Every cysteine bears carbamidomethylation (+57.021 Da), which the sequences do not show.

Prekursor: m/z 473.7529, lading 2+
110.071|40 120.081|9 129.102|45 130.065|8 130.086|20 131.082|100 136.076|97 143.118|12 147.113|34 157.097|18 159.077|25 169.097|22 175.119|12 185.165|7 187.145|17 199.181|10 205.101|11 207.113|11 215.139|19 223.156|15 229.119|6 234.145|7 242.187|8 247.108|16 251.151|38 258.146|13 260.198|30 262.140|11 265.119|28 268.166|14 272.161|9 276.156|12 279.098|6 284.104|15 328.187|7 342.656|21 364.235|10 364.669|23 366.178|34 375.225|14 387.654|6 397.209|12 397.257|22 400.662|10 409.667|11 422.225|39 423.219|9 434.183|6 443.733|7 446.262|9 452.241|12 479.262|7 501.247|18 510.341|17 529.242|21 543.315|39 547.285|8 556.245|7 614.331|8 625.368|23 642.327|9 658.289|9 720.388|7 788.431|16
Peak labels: 147.113 (y1), 260.198 (y2), 397.257 (y3), 510.341 (y4), 625.368 (y5), 788.431 (y6), 159.077 (b2), 129.102 (y1-H2O), 130.086 (y1-NH3), 242.187 (y2-H2O), 131.082 (a2), 364.235 (int(LHL)), 366.178 (int(DLH)), 479.262 (int(DLHL)), 529.242 (int(YDLH)), 110.071 (imm H), 136.076 (imm Y)
Interpretation: SAYDLHLK
How sure: about even
Other candidates: SAYDLHIK [about even]
Leucine and isoleucine cannot be told apart here.
Observed mass: 945.491 Da

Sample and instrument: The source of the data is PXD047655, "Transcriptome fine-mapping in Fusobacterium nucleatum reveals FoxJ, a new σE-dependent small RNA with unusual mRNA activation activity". Sample: Fusobacterium nucleatum subsp. nucleatum ATCC 23726. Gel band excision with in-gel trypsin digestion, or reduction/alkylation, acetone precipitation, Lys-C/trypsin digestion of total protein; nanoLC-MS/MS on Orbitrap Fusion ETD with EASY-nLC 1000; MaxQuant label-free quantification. Peptides were produced with trypsin as the protease. The fragmentation method was HCD, and the measurements were made on Orbitrap Fusion.